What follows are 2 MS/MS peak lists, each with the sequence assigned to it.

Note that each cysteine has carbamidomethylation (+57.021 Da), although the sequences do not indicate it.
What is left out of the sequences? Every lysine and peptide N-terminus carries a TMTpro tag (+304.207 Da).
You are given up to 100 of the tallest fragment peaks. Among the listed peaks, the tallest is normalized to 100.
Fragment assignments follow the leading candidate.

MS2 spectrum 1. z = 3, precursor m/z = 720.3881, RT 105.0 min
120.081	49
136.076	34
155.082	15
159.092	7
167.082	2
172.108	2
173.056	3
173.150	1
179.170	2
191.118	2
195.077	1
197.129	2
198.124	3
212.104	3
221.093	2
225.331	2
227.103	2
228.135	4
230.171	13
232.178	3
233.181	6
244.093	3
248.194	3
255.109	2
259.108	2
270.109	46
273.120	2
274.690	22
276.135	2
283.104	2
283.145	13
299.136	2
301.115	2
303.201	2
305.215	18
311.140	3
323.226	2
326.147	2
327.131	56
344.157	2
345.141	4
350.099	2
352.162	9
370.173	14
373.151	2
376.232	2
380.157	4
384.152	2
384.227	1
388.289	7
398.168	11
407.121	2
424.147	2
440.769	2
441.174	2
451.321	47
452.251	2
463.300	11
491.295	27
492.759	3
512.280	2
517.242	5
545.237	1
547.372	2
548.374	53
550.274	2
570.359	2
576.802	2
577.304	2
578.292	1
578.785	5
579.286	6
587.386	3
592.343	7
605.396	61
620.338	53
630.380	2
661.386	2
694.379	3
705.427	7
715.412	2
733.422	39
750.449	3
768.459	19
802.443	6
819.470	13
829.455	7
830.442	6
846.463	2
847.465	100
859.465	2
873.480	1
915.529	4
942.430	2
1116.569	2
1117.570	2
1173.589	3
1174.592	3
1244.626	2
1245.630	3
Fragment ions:
* 120.08 = F immonium
* 136.08 = Y immonium
* 155.08 = PG internal
* 159.09 = W immonium
* 173.06 = GD internal
* 212.10 = NP internal
* 221.09 = YG internal
* 228.14 = LN internal
* 244.09 = DGA internal
* 270.11 = PGD internal
* 274.69 = y2++
* 276.14 = GAF internal
* 283.15 = FY-CO internal
* 301.12 = GDGA internal
* 303.20 = y3++
* 305.22 = whole tag
* 311.14 = FY internal
* 327.13 = PGDG internal
* 384.15 = NPGD internal
* 398.17 = PGDGA internal
* 451.32 = y1
* 463.30 = a1
* 491.30 = b1
* 545.24 = PGDGAF internal
* 548.37 = y2
* 587.39 = y3-H2O
* 592.34 = a2
* 605.40 = y3
* 620.34 = b2
* 705.43 = a3
* 715.41 = b3-H2O
* 733.42 = b3
* 750.45 = y4-H2O
* 768.46 = y4
* 819.47 = a4
* 829.46 = b4-H2O
* 830.44 = b4-NH3
* 847.47 = b4
* 915.53 = y5
* 1116.57 = b7
* 1117.57 = b7 isotope
* 1173.59 = b8
* 1174.59 = b8 isotope
* 1244.63 = b9
* 1245.63 = b9 isotope
Top hit: WELNPGDGAFYGPK
Match probability: 99%
Molecular formula: C89[13C]14H149N19[15N]4O27; Calculated mass: 2158.1344 Da; Precursor error: +3.7 ppm; Bonds covered: 11 of 13

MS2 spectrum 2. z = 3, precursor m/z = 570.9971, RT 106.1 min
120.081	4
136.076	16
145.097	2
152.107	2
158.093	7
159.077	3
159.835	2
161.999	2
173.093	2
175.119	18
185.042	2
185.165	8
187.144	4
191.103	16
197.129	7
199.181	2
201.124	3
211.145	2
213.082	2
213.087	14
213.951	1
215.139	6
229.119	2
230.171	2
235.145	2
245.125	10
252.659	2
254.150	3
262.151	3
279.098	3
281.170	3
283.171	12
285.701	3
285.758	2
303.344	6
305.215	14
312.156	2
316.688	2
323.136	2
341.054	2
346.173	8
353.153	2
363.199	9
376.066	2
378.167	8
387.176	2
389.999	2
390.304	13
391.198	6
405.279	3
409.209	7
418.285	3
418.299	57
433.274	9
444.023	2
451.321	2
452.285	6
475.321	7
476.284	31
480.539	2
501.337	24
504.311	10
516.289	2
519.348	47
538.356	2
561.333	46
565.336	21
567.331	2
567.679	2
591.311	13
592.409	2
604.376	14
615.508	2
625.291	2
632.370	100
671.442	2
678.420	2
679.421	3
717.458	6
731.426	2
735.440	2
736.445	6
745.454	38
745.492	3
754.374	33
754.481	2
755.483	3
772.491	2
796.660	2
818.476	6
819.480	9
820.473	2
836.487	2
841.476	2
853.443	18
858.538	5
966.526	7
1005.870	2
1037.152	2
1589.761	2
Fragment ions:
* 136.08 = Y immonium
* 158.09 = y1-NH3
* 175.12 = y1
* 187.14 = IT-CO internal
* 197.13 = IT-H2O internal
* 201.12 = DI-CO internal
* 215.14 = IT internal
* 229.12 = DI internal
* 245.13 = y2-NH3
* 262.15 = y2
* 279.10 = YD internal
* 305.22 = whole tag
* 346.17 = y3-NH3
* 363.20 = y3
* 378.17 = VYD internal
* 405.28 = a2
* 433.27 = b2
* 476.28 = y4
* 504.31 = b3
* 561.33 = b4
* 591.31 = y5
* 604.38 = a5
* 632.37 = b5
* 717.46 = a6
* 745.45 = b6
* 754.37 = y6
* 853.44 = y7
* 858.54 = b7
* 966.53 = y8
Top hit: GAAGALLVYDITSR
Match probability: 99%
Molecular formula: C70[13C]7H128N18[15N]2O23; Calculated mass: 1709.9637 Da; Precursor error: +3.4 ppm; Bonds covered: 12 of 13

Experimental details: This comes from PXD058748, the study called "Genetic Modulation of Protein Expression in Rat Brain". Sample from Rattus norvegicus. Recorded for this sample: material: whole brain. The proteins had been digested by trypsin. Measured on Orbitrap Fusion (HCD).